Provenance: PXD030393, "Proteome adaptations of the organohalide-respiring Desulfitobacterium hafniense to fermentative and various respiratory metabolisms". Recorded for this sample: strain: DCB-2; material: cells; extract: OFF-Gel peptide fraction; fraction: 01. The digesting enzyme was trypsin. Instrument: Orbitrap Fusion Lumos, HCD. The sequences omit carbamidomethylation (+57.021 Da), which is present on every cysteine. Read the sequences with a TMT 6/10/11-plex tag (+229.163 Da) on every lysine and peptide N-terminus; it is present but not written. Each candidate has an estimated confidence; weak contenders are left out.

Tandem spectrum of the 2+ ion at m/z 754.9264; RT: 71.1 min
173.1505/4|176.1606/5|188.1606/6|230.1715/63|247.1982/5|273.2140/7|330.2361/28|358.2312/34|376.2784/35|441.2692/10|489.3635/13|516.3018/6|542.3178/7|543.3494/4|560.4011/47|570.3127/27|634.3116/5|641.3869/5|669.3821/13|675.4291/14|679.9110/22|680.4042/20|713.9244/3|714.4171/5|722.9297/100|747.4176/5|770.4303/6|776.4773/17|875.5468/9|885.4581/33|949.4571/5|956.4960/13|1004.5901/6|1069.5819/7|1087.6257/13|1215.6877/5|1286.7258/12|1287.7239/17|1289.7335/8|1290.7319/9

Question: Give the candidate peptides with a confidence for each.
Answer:
#1 QM[+15.9949]EVTDALK - very high

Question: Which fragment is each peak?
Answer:
prec-64^2+: 722.9297
whole tag: 230.1715
y_3: 560.4011
y_1: 376.2784
b_1: 358.2312
b_6-64: 885.4581
a_1: 330.2361
b_3-64: 570.3127
y_5: 776.4773
y_4: 675.4291
y_2: 489.3635
b_7-64: 956.4960
b_4-64: 669.3821
y_8-64: 1087.6257
b_2-64: 441.2692
y_6: 875.5468
b_8-64: 1069.5819
y_7: 1004.5901
b_5-64: 770.4303
b_3: 634.3116
b_6: 949.4571